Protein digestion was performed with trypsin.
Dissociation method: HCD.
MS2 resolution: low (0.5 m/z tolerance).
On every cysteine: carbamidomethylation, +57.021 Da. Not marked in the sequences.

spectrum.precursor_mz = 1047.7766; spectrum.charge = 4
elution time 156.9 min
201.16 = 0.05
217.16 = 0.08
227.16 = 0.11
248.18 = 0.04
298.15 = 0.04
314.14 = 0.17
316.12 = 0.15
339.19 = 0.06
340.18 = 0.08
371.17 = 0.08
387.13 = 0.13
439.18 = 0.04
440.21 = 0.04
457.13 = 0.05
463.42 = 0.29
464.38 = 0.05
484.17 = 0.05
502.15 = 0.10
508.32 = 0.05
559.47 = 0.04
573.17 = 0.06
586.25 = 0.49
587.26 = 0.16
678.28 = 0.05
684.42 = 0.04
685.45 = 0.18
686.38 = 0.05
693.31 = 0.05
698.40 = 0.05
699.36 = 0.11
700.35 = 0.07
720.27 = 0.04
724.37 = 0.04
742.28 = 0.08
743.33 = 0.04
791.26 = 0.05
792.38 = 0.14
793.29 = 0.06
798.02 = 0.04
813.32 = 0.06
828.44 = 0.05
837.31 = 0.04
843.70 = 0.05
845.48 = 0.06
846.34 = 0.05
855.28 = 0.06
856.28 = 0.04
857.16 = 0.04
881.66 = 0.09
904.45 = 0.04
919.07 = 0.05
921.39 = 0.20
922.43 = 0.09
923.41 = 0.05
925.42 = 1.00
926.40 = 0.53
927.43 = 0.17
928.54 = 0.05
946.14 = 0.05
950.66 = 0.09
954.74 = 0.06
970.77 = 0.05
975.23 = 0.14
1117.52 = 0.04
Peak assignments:
y2: 248.18
y5: 586.25
y6: 699.36
y7: 828.44
y8: 925.42
y8++: 463.42
y12++: 685.45
b5: 508.32
b7: 693.31
b8: 792.38
b9: 921.39
b11: 1117.52
b9-NH3: 904.45
y5 iso1: 587.26
b8 iso1: 793.29
b9 iso1: 922.43
y8 iso1: 926.40
First choice: GLSHLGQVEPVPW(+31.99)ADAFAGPEDDLDLGPFSLPELPLQTK
ID confidence: 0.35
Competing matches: other (confidence 0.65)
Observed mass: 4187.077 Da